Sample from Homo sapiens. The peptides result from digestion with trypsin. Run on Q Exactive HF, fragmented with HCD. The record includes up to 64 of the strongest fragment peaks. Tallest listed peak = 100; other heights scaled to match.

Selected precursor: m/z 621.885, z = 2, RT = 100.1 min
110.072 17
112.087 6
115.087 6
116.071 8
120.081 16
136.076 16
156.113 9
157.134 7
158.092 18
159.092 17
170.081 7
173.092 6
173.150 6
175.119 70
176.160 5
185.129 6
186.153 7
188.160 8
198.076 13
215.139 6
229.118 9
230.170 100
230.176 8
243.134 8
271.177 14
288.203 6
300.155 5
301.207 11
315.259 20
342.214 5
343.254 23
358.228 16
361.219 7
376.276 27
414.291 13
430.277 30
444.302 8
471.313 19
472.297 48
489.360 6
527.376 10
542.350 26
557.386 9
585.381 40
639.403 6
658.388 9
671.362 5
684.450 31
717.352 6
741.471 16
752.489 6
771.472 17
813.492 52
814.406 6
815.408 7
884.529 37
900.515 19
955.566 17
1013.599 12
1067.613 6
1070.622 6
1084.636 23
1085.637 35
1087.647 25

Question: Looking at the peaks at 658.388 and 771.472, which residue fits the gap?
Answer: The peaks are 113.084 apart, matching leucine or isoleucine (L/I) with residue mass 113.084.

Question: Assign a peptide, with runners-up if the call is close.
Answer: [TMT6plex]-LEIVEAAIR, 99%

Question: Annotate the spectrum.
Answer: Imm-R-NH3 (112.09) | int. AI-CO (157.13) | y1-NH3 (158.09) | y1 (175.12) | int. AI (185.13) | int. EI-CO (215.14) | int. VE (229.12) | intact tag (230.17) | int. EI (243.13) | y2-NH3 (271.18) | y2 (288.20) | int. VEA (300.16) | a1 (315.26) | y3-NH3 (342.21) | b1 (343.25) | y4 (430.28) | a2 (444.30) | b2 (472.30) | a3 (557.39) | b3 (585.38) | y6 (658.39) | b4 (684.45) | y7 (771.47) | b5 (813.49) | b6 (884.53) | y8 (900.52) | b7 (955.57)

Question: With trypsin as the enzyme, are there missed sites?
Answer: No missed cleavages.